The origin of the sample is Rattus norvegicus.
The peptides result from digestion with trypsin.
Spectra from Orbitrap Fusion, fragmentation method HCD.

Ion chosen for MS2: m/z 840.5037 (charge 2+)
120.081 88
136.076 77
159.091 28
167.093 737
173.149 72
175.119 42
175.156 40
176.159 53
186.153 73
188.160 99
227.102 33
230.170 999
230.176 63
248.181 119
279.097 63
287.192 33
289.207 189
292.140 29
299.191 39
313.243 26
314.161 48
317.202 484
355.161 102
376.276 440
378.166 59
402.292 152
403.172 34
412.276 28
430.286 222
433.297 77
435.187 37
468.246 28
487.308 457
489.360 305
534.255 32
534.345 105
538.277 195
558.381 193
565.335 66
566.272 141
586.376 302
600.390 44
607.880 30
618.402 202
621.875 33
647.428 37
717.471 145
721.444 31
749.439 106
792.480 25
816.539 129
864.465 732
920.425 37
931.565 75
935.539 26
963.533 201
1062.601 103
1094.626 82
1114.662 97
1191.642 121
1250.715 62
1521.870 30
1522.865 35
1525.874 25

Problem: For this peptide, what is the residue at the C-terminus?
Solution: It is lysine (K).

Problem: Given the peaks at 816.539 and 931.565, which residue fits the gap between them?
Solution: Between the peaks lies a gap of 115.026, matching aspartate (D), for which the residue mass is 115.027.

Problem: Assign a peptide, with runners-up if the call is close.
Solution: {"(+229.16)-SIGVYDVVELK(+229.16)": "99%"}

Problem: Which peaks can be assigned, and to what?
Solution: 230.170 is tag ion, 864.465 is b(6), 317.202 is b(1), 487.308 is b(3), 376.276 is y(1), 489.360 is y(2), 586.376 is b(4), 430.286 is b(2), 618.402 is y(3), 963.533 is b(7), 558.381 is a(4), 289.207 is a(1), 402.292 is a(2), 717.471 is y(4), 816.539 is y(5), 1191.642 is b(9), 749.439 is b(5), 1062.601 is b(8), 1094.626 is y(7), 136.076 is Imm-Y, 931.565 is y(6), 279.097 is int YD, 1250.715 is y(9), 378.166 is int VYD, 600.390 is y(3)-18, 435.187 is int GVYD, 721.444 is a(5), 412.276 is b(2)-18, 935.539 is a(7)

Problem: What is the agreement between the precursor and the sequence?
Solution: We calculate m/z 840.5028, so the error is +1.0 ppm.

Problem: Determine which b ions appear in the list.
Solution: b1, b2, b3, b4, b5, b6, b7, b8 and b9.

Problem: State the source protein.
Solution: Cleavage and polyadenylation specificity factor subunit 7 (Cpsf7, Q5XI29), residues 104 to 114; it is shared, with other genes numbering 1.

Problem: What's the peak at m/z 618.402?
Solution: m/z 618.402 is y(3): the last 3 residues (ELK), charge 1+.